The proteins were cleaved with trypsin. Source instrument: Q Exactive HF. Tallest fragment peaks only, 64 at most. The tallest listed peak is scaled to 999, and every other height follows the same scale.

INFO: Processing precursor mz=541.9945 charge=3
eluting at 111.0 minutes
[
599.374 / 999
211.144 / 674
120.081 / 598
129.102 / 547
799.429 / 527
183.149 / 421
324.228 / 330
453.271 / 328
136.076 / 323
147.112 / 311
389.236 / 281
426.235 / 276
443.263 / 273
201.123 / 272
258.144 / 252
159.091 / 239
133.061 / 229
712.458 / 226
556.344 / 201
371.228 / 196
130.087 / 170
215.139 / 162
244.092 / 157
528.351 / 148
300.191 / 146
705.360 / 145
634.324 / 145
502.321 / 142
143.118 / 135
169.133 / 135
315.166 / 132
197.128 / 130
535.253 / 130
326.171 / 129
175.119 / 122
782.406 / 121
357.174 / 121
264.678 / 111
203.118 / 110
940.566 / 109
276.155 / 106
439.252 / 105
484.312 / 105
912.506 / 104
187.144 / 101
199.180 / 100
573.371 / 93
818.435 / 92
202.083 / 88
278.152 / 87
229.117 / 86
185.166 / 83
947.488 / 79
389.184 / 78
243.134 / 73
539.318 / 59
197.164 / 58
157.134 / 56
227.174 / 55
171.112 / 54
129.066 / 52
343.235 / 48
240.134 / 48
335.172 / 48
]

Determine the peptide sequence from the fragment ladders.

Taking the precursor at m/z 541.9945 with its charge of 3+, we get a neutral mass of 1622.962 Da.

With water plus a proton (19.018) as the starting point, the y ladder from the C-terminus reads:
y1 147.112: +128.094 = K
y2 276.155: +129.043 = E
y3 389.236: +113.081 = L/I
y4 502.321: +113.085 = L/I
y5 599.374: +97.053 = P
y6 712.458: +113.084 = L/I
y8 940.566: +228.108 = a mass that would fit D + L/I, or E + V, or M + P
Delta (MH+ - last y): 683.40 = a stretch of undetermined residues

The b-ion series, read from the N-terminus, with a start of 1.007 (one proton):
b? 443.263: +442.256 = a stretch of undetermined residues
b? 556.344: +113.081 = L/I
b? 799.429: +243.085 = a mass that would fit D + Q, or E + N, or G + W
b? 912.506: +113.077 = L/I

From b 556.344, y 940.566 and the neutral mass: 128.07 = Q
From b 799.429, y 940.566 and the neutral mass: 115.02 = D

Together the steps give <442.256>LQDLLPLLEK, with each open stretch written as its mass. Leu and Ile weigh the same, so both are written L.

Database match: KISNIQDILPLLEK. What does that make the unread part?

KISN weighs 442.254, for the gap of 442.256.
Calculated mass 1622.961 Da; observed 1622.962 Da.

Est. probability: 99%
Ion assignments: 147.11 (y1), 276.16 (y2), 389.24 (y3), 502.32 (y4), 599.37 (y5), 300.19 (y5++), 712.46 (y6), 940.57 (y8), 443.26 (b4), 556.34 (b5), 799.43 (b7), 912.51 (b8), 129.10 (y1-H2O), 130.09 (y1-NH3), 258.14 (y2-H2O), 371.23 (y3-H2O), 484.31 (y4-H2O), 426.24 (b4-NH3), 539.32 (b5-NH3), 782.41 (b7-NH3), 528.35 (a5), 315.17 (internal ISN), 324.23 (internal ILP), 357.17 (internal IQD), 439.25 (internal DILP), 453.27 (internal PLLE)